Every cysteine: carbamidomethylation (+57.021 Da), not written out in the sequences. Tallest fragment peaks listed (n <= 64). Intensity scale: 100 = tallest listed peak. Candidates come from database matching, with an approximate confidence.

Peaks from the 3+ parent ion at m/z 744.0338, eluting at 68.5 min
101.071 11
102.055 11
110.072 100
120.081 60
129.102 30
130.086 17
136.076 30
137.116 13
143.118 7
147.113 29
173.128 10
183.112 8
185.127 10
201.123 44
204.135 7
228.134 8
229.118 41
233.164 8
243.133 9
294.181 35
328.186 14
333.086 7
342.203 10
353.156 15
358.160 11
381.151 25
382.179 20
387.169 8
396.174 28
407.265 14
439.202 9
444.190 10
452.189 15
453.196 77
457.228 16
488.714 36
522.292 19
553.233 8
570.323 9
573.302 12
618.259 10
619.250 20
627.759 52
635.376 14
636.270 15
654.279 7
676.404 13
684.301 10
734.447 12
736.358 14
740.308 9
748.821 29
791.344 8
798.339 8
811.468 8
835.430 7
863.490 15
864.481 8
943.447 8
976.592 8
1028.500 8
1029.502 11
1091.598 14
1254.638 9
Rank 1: (fo)-NTHATTHNAYDLEVIDIFK
Probability: 0.55
Other possibilities: NT(fo)HATTHNAYDLEVIDIFK, probability 0.30; something unlisted, probability 0.15
Positional isomers that this scan does not fully resolve.
Precursor neutral mass: 2229.080 Da
Fragment matches, taking the likeliest candidate:
102.055,immonium E
110.072,immonium H
120.081,immonium F
129.102,y1-H2O+
130.086,y1-NH3+
136.076,immonium Y
147.113,y1+
201.123,internal-DL-CO
204.135,y3++
229.118,internal-DL
243.133,internal-LE
294.181,y2+
328.186,internal-VID
342.203,internal-LEV
353.156,a3+
358.160,internal-DLE
381.151,b3+
387.169,b7-H2O++
396.174,b7++
407.265,y3+
444.190,b8-H2O++
452.189,b4+
453.196,b8++
457.228,internal-DLEV
488.714,b9++
522.292,y4+
553.233,b5+
619.250,b11-NH3++
627.759,b11++
635.376,y5+
636.270,b6-H2O+
654.279,b6+
684.301,b12++
734.447,y6+
740.308,b13-NH3++
748.821,b13++
791.344,b7+
863.490,y7+
1091.598,y9+

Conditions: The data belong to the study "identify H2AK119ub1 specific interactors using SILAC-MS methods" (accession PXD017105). Taxon: Homo sapiens. Sample details: strain: HEK293T; material: nuclear extract pull-down; extract: mononucleosome pull-down, in-gel digest; bait: H2AK119ub1 mononucleosome and unmodified H2A mononucleosome mixed. Protein digestion was performed with trypsin. MS2 spectra: HCD, acquired on Q Exactive.